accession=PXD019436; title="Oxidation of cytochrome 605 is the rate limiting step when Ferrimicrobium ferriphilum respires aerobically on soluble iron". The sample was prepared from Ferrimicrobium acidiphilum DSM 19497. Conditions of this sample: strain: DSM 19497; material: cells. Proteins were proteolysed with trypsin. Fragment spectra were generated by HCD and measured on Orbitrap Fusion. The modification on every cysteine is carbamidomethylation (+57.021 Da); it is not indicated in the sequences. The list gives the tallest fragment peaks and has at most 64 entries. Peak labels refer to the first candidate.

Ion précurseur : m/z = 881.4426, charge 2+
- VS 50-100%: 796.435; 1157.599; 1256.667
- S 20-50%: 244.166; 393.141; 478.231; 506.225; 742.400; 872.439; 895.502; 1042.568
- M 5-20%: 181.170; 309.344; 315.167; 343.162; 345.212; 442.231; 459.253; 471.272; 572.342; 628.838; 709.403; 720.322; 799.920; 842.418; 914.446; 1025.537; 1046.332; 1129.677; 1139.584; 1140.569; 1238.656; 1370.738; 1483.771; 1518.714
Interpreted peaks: y_2 (244.166) | y_3 (345.212) | y_4 (459.253) | y_5 (572.342) | y_6 (709.403) | y_7 (796.435) | y_8 (895.502) | y_9 (1042.568) | y_10 (1157.599) | y_11 (1256.667) | y_11^2 (628.838) | y_14^2 (742.400) | y_15^2 (799.920) | b_4 (393.141) | b_5 (506.225) | b_7 (720.322) | b_14 (1518.714) | y_4-17 (442.231) | y_9-17 (1025.537) | y_10-18 (1139.584) | y_10-17 (1140.569) | y_11-18 (1238.656) | a_5 (478.231) | parent-18^2 (872.439) | internal DGGI (343.162)
Match: YDGGIVDFVSHLNTPK
Conf.: very high
Elemental formula: C80H120N20O25
Theoretical neutral mass: 1760.8733 Da
Mass error: -1.5 ppm
Intensity explained: 87%
Bond coverage: 13 of 15
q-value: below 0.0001
From protein: DNA topoisomerase (ATP-hydrolyzing) (gyrBR, A0A0D8FW09)
Organism: Ferrimicrobium acidiphilum
Order not fixed by the main ion series: P15-K16